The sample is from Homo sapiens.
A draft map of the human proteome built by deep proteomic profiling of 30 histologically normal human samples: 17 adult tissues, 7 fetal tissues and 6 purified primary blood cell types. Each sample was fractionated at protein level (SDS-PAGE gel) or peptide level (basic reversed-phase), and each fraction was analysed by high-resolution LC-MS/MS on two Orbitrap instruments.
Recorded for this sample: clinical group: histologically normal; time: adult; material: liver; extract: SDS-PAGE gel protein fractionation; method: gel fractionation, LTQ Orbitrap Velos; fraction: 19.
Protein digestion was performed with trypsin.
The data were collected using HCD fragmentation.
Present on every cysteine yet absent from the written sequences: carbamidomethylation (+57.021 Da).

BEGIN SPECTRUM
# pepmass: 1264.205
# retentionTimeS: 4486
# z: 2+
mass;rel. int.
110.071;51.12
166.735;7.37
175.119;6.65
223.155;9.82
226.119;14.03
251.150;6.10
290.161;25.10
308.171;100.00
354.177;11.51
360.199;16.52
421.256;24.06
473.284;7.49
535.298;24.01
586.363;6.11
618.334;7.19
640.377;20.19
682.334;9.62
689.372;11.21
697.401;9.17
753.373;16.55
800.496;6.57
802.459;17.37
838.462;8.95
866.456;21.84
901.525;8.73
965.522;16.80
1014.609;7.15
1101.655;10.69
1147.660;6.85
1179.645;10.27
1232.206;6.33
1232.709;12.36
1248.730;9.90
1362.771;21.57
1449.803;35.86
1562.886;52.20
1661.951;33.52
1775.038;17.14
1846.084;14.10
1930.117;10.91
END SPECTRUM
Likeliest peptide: GLHLNM(ox)ALVLSNFSTLTLLLGQR [99%]
Mods: oxidation on M6; Cleavages seen: 16 of 22; Protein match: Epoxide hydrolase 1 (EPHX1, P07099); Protein positions: 245-267; Neutral mass: 2526.395 Da; Stretches of unproven order: G1-H3, S14-L16, T17-L18, G21-Q22
Peak annotations:
| m/z | ion |
|---|---|
| 110.07 | immonium H |
| 175.12 | y1 |
| 223.16 | internal LH-CO |
| 251.15 | internal LH |
| 290.16 | b3-H2O |
| 308.17 | b3 |
| 360.20 | y3 |
| 421.26 | b4 |
| 473.28 | y4 |
| 535.30 | b5 |
| 586.36 | y5 |
| 618.33 | b6-CH4SO |
| 682.33 | b6 |
| 689.37 | b7-CH4SO |
| 753.37 | b7 |
| 800.50 | y7 |
| 802.46 | b8-CH4SO |
| 838.46 | a8 |
| 866.46 | b8 |
| 901.53 | b9-CH4SO |
| 965.52 | b9 |
| 1014.61 | b10-CH4SO |
| 1101.66 | y10 |
| 1232.21 | precursor-CH4SO++ |
| 1232.71 | precursor-CH4SO++ M+1 |
| 1248.73 | y11 |
| 1362.77 | y12 |
| 1449.80 | y13 |
| 1562.89 | y14 |
| 1661.95 | y15 |
| 1775.04 | y16 |
| 1846.08 | y17 |